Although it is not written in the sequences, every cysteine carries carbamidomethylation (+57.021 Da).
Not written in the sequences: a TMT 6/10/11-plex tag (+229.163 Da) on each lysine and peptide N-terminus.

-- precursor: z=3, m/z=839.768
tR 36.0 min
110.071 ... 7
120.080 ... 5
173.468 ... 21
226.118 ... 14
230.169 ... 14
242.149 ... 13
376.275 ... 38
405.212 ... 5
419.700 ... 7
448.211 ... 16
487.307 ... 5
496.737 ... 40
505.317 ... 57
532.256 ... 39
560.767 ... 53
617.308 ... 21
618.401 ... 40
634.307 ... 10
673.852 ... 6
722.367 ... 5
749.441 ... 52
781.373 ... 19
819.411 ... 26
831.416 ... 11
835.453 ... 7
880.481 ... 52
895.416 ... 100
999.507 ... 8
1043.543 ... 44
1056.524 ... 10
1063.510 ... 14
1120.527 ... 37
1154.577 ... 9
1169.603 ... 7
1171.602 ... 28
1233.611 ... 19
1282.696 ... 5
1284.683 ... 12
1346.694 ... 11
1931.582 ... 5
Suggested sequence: M(ox)ADAFGGPAGLLQYMMIEK (confidence 0.99)
PTMs: oxidation on M1
Molecular formula: C107[13C]8H183N23[15N]2O31S3
Calculated monoisotopic mass: 2516.2883 Da
Matched intensity: 71%
Cleavages seen: 13 of 18
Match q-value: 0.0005
Protein match: Band 7 domain-containing protein (CTHT_0019930, G0S372)
Protein positions: 468-486
Protein's organism: Chaetomium thermophilum
Stretches of unproven order: M1-A4, P8-A9
Marked peaks: 120.080 is imm F; 226.118 is GPA internal; 230.169 is intact tag; 242.149 is LQ internal; 376.275 is y1; 405.212 is LQY internal; 487.307 is y2-H2O; 505.317 is y2; 618.401 is y3; 634.307 is b4; 749.441 is y4; 781.373 is b5; 831.416 is b7-CH4SO; 880.481 is y5; 895.416 is b7; 999.507 is b9-CH4SO; 1043.543 is y6; 1056.524 is b10-CH4SO; 1063.510 is b9; 1120.527 is b10; 1154.577 is y7-NH3; 1171.602 is y7; 1233.611 is b11; 1282.696 is b12-CH4SO; 1284.683 is y8; 1346.694 is b12

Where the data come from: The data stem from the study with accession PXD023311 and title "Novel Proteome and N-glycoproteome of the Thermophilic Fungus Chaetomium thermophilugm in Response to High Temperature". Sample: Thermochaetoides thermophila. The sample: strain: CGMCC 3.17990; material: mycelium; medium: CCM medium; time: 3 days growth; temperature: 30, 50 and 55 °C mixed in one TMT set; fraction: 16. Proteolysis was carried out with trypsin. Instrument: Q Exactive Plus (fragmentation by HCD).